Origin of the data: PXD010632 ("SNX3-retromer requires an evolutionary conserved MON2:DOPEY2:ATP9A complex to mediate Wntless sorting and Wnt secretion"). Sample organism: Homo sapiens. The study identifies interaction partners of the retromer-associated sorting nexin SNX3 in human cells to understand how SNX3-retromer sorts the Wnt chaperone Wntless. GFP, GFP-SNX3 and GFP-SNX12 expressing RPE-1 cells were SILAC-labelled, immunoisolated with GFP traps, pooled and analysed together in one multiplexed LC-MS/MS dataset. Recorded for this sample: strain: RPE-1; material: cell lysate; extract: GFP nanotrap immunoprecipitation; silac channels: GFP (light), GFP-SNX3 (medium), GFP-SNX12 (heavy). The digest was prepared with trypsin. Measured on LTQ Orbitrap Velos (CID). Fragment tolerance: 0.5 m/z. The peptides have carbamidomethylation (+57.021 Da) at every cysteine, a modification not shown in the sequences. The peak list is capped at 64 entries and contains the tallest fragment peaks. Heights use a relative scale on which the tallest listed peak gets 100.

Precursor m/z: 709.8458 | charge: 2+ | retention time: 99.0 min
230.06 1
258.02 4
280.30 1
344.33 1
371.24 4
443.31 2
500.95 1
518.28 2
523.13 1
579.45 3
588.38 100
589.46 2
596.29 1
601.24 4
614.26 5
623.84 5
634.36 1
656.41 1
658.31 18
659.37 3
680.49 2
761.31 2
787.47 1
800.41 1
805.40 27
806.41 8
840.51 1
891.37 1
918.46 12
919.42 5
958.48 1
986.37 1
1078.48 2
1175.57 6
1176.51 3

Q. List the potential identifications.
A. DGAPCIFGGTVYR[+6.0201]
Assignment confidence: secure

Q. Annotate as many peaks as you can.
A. 601.24 is y5; 658.31 is y6; 805.40 is y7; 918.46 is y8; 1078.48 is y9; 1175.57 is y10; 588.38 is y10^2; 623.84 is y11^2; 614.26 is b6; 761.31 is b7; 579.45 is y10-H2O^2; 659.37 is y6 isotope; 806.41 is y7 isotope; 919.42 is y8 isotope; 1176.51 is y10 isotope

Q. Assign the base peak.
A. m/z 588.38, ion y10^2, the last 10 residues (PCIFGGTVYR), charge 2+.

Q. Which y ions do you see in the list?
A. y5, y6, y7, y8, y9, y10 and y11.

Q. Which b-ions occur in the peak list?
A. b6 and b7.

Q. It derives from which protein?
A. CCN family member 2 (CCN2, P29279), residues 99 to 111.